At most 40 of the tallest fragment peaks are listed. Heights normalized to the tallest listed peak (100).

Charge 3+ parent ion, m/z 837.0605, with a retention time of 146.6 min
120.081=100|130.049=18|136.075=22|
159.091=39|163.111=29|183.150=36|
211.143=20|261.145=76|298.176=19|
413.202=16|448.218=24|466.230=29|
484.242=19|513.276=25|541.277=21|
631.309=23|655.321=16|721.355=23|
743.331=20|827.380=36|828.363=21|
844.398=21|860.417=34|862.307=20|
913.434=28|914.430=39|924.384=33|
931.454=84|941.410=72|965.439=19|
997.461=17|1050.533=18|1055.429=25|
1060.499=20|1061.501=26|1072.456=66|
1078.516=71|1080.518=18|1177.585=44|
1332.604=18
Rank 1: IGYNPDTVAFVPISGWNGDNMLE [fairly confident, 90%]
Mods: none; Chemical formula: C113H165N27O36S; Intensity explained: 65%; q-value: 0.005; Measured neutral mass: 2508.160 Da; Specificity: one end was not made by the enzyme; Order taken from the database: I1-N4, P5-V8, P12-M21, L22-E23
Assigned peaks: 120.08 (imm. F) | 130.05 (y1-H2O) | 136.08 (imm. Y) | 159.09 (imm. W) | 183.15 (int(PI-CO)) | 211.14 (int(PI)) | 261.15 (y2) | 298.18 (int(PIS)) | 413.20 (int(PDTV)) | 448.22 (b4) | 484.24 (int(PDTVA)) | 541.28 (int(PISGW)) | 631.31 (int(PDTVAF)) | 655.32 (int(PISGWN)) | 743.33 (b7-H2O) | 860.42 (b8) | 913.43 (b9-H2O) | 914.43 (b9-NH3) | 931.45 (b9) | 1050.53 (a10) | 1060.50 (b10-H2O) | 1061.50 (b10-NH3) | 1078.52 (b10) | 1177.59 (b11) | 1332.60 (y12)

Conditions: In terms of species, the sample is from Homo sapiens. enzyme=trypsin. Fragmentation: HCD; instrument: Orbitrap Fusion.